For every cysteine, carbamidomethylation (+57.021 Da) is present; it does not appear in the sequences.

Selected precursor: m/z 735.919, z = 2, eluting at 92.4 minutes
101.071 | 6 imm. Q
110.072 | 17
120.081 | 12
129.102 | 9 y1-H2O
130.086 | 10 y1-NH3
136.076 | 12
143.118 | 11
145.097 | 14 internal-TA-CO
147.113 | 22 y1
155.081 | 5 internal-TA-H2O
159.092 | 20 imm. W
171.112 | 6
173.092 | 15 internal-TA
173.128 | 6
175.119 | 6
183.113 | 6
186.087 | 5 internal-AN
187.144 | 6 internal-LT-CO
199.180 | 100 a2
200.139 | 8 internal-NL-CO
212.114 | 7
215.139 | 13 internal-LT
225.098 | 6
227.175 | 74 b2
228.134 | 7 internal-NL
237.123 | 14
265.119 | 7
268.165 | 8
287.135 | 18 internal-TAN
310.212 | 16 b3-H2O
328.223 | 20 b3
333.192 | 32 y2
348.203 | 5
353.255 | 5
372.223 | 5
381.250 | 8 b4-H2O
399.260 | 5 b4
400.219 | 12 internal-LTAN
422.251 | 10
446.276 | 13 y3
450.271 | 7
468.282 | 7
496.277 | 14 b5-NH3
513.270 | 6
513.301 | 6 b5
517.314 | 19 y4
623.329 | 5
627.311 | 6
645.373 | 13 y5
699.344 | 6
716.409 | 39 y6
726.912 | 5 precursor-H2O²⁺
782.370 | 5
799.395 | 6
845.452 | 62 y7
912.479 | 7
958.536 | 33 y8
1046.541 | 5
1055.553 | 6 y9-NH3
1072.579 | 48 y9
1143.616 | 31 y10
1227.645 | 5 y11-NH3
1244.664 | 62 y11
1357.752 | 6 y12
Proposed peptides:
- ILTANLEAQALWK, probability 99%
Elemental formula: C68H111N17O19 | Monoisotopic mass: 1469.8242 Da | Explained intensity: 80% | Source protein: Galectin-3-binding protein (LGALS3BP, Q08380) | Position in protein: 175-187

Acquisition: The analysed material came from Homo sapiens. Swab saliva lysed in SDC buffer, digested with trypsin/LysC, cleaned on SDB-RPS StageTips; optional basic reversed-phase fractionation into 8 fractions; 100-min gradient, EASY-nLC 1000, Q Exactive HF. Experimental condition: material: saliva; clinical group: healthy; fraction: 5. The spectra were recorded with HCD fragmentation.